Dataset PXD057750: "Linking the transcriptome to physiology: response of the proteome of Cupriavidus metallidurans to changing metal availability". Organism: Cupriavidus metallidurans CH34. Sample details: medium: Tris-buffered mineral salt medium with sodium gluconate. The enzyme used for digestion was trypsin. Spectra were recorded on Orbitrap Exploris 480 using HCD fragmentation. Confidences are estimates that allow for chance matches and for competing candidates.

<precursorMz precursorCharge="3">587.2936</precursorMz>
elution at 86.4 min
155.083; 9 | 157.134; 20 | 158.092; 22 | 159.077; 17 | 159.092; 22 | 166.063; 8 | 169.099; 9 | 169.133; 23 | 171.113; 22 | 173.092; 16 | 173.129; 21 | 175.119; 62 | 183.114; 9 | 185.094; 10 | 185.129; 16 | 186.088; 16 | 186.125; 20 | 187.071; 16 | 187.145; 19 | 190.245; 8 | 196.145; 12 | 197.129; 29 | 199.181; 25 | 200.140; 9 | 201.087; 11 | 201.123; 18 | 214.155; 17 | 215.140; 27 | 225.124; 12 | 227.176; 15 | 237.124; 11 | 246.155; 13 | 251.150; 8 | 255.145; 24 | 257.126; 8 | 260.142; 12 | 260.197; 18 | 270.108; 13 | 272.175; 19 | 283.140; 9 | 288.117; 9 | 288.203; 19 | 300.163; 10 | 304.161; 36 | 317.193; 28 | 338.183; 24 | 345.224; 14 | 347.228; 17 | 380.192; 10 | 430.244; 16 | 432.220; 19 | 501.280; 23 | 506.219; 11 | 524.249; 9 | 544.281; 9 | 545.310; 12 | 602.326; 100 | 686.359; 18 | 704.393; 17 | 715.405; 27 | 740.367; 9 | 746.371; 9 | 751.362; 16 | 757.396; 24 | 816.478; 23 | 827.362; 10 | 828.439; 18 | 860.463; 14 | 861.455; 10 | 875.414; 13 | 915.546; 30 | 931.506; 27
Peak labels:
175.119  y_1 +R
272.175  y_2 +P
430.244  y_4 +SA
501.280  y_5 +A
686.359  y_7 +NA
757.396  y_8 +A
828.439  y_9 +A
159.077  b_2 +AS
288.117  b_3 +E
158.092  y_1-NH3
255.145  y_2-NH3
740.367  y_8-NH3
270.108  b_3-H2O
257.126  AAN internal
Hits: {"ASEIAEIM(+15.99)AAANAASAPR": "99%"}
Calculated monoisotopic mass: 1758.8570 Da
Error: +1.1 ppm
Explained intensity: 22%
Bonds covered: 9 of 17
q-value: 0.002
Protein match: Probable septum site-determining protein MinC (minC, Q1LSF5)
Protein's organism: Cupriavidus metallidurans
Residues the ladder does not order: A1-S2, I4-A9, N12-A13, S15-A16